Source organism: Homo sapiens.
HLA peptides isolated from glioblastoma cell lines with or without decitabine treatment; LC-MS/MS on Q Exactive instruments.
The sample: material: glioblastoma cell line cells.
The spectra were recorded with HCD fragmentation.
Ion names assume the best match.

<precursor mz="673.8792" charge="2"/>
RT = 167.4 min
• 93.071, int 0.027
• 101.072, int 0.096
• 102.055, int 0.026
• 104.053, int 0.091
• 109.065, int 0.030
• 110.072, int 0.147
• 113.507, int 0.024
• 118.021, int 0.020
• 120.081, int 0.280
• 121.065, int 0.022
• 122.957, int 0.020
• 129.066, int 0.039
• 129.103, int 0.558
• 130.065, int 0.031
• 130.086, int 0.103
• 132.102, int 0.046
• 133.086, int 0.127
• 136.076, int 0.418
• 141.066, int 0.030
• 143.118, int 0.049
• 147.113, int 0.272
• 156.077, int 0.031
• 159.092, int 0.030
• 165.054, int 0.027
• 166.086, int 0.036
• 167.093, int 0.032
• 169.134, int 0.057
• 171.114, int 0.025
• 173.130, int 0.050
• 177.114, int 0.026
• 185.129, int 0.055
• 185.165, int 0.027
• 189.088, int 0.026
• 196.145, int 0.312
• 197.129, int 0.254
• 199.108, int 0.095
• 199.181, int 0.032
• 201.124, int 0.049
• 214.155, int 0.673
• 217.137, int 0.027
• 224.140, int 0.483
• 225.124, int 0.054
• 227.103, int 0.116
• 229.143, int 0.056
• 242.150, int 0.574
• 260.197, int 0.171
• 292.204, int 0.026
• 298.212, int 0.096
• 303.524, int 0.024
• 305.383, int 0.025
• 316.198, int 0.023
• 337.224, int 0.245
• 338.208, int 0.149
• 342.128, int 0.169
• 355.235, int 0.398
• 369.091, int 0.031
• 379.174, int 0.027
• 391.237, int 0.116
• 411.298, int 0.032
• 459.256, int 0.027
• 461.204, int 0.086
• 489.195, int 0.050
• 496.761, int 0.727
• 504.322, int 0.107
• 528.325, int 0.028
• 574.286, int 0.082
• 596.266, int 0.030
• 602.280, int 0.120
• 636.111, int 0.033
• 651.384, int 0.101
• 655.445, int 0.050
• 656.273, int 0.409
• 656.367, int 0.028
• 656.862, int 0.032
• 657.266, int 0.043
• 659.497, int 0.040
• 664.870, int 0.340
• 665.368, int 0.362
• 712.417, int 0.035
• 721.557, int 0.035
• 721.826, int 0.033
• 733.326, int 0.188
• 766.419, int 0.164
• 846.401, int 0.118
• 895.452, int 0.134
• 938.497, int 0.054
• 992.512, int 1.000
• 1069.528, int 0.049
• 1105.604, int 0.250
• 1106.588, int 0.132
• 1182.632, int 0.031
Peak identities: 147.113 (y(1)), 260.197 (y(2)), 391.237 (y(3)), 504.322 (y(4)), 651.384 (y(5)), 766.419 (y(6)), 895.452 (y(7)), 992.512 (y(8)), 496.761 (y(8)²⁺), 1105.604 (y(9)), 242.150 (b(2)), 355.235 (b(3)), 129.103 (y(1)-H2O), 130.086 (y(1)-NH3), 224.140 (b(2)-H2O), 225.124 (b(2)-NH3), 337.224 (b(3)-H2O), 338.208 (b(3)-NH3), 938.497 (b(8)-H2O), 1182.632 (b(10)-H2O), 101.072 (a(1)), 214.155 (a(2)), 664.870 (p-H2O²⁺), 665.368 (p-NH3²⁺), 199.108 (internal PE-CO), 227.103 (internal PE), 342.128 (internal PED), 489.195 (internal PEDF), 602.280 (internal PEDFL), 733.326 (internal PEDFLM), 102.055 (imm. E), 104.053 (imm. M), 120.081 (imm. F)
Proposed sequence: QLLPEDFLMLK
Match confidence: 0.99
Calculated monoisotopic mass: 1345.7316 Da
Intensity explained: 69%
Protein match: NFX1-type zinc finger-containing protein 1 (ZNFX1, Q9P2E3)
Position in protein: 1676-1686
Neutral mass: 1345.744 Da
Order not shown by the fragments: Q1-L2